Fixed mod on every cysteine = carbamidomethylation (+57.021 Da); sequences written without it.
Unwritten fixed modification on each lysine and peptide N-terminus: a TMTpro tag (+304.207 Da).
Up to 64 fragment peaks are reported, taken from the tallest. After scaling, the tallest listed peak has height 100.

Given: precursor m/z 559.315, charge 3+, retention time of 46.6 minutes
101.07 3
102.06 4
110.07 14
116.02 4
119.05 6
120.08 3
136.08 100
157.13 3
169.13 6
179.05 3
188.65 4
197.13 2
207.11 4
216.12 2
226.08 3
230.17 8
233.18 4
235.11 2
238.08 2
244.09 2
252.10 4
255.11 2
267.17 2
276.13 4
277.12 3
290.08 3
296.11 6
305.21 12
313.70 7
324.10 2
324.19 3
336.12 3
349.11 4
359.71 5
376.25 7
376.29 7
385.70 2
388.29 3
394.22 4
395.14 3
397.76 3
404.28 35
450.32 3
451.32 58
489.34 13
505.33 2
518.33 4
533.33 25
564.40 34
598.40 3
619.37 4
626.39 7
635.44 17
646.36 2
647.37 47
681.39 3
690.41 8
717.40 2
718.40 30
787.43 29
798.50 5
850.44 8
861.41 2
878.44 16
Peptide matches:
#1 VENACYALK 99%
Modifications: only the fixed ones
Monoisotopic mass: 1674.9260 Da
Bond coverage: 8 of 8
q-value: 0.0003
Protein match: Translin-associated protein X (TSNAX, Q99598)
Residues: 253-261
Residues the ladder does not order: none
Peak assignments:
m/z 136.08: immonium Y
m/z 451.32: y1
m/z 647.37: b3
m/z 404.28: b1
m/z 564.40: y2
m/z 718.40: b4
m/z 533.33: b2
m/z 635.44: y3
m/z 878.44: b5
m/z 305.21: tag ion
m/z 850.44: a5
m/z 690.41: a4
m/z 376.29: a1
m/z 296.11: int. CY-28
m/z 798.50: y4
m/z 207.11: int. YA-28
m/z 619.37: a3
m/z 102.06: immonium E
m/z 395.14: int. ACY
m/z 226.08: int. EN-18
m/z 235.11: int. YA
m/z 505.33: a2
m/z 861.41: b5-17
m/z 324.10: int. CY
m/z 244.09: int. EN

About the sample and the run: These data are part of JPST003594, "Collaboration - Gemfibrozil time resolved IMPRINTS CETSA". The material is from Homo sapiens. Conditions of this sample: strain: PC3; fraction: 12. The digestion used trypsin. Measured on Q Exactive (HCD).